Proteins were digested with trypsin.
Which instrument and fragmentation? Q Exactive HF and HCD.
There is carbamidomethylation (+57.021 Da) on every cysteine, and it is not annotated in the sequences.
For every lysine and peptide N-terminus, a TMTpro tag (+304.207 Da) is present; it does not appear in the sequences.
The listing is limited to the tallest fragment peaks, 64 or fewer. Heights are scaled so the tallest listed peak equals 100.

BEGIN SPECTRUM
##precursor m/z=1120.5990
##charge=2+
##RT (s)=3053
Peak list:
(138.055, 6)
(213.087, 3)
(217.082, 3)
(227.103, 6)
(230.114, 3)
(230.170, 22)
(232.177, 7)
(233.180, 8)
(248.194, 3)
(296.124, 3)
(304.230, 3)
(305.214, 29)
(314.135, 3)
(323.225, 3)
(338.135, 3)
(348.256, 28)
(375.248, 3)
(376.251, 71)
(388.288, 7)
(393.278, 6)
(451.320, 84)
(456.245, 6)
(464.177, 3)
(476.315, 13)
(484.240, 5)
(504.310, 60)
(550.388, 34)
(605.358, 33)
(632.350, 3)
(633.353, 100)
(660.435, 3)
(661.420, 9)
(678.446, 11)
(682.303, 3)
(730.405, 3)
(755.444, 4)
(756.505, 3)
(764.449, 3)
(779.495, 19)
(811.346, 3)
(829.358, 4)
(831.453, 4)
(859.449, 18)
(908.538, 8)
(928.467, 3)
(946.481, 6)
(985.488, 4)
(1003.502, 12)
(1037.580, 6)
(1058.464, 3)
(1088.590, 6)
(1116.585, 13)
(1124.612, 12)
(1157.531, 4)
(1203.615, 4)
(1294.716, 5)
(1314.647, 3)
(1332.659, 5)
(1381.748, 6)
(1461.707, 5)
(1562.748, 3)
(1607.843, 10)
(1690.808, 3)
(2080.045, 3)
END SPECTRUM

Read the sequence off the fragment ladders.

Precursor m/z 1120.5990, charge 2+, neutral mass 2239.183 Da.

The y ladder begins at 19.018 (water plus a proton) and is read from the C-terminus:
y1 451.320: +432.302 = K(+304.21)
y2 550.388: +99.068 = V
y3 678.446: +128.058 = Q
y4 779.495: +101.049 = T
y5 908.538: +129.043 = E
y6 1037.580: +129.042 = E
y7 1124.612: +87.032 = S
y9 1294.716: +170.104 = a gap that fits A + V, or G + L/I (order open)
y10 1381.748: +87.032 = S
y12 1607.843: +226.095 = a gap that fits E + P (order open)
Final y -> MH+: 632.35 = an open gap

b series, N-terminal end first, starting from the mass of a proton (1.007):
b1 376.251: +375.244 = A with the terminal +304.21
b2 504.310: +128.059 = Q
b3 633.353: +129.043 = E
b4 730.405: +97.052 = P
b5 859.449: +129.044 = E
b6 946.481: +87.032 = S
b7 1003.502: +57.021 = G
b8 1116.585: +113.083 = L/I
b9 1203.615: +87.030 = S
b10 1332.659: +129.044 = E
b11 1461.707: +129.048 = E
b12 1562.748: +101.041 = T
b13 1690.808: +128.060 = Q
Between the last b ion and the whole peptide (MH+ - H2O): 531.37 = a gap that fits K(+304.21) + V (order open)

So the match is AQEPESGLSEETQVK, and its mass works out to 2239.183 Da. Note that the steps do not separate L from I.

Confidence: 99%
Marked peaks: {"internal ES": 217.082, "internal EP": 227.103, "internal TQ": 230.114, "internal PES-H2O": 296.124, "cleaved tag": 305.214, "internal PES": 314.135, "a_1+": 348.256, "b_1+": 376.251, "y_1+": 451.320, "a_2+": 476.315, "internal PESGL": 484.240, "b_2+": 504.310, "y_2+": 550.388, "a_3+": 605.358, "b_3+": 633.353, "y_3-H2O+": 660.435, "y_3-NH3+": 661.420, "y_3+": 678.446, "b_4+": 730.405, "y_4+": 779.495, "a_5+": 831.453, "b_5+": 859.449, "y_5+": 908.538, "b_6-H2O+": 928.467, "b_6+": 946.481, "b_7-H2O+": 985.488, "b_7+": 1003.502, "y_6+": 1037.580, "a_8+": 1088.590, "b_8+": 1116.585, "y_7+": 1124.612, "b_9+": 1203.615, "y_9+": 1294.716, "b_10-H2O+": 1314.647, "b_10+": 1332.659, "y_10+": 1381.748, "b_11+": 1461.707, "b_12+": 1562.748, "y_12+": 1607.843, "b_13+": 1690.808}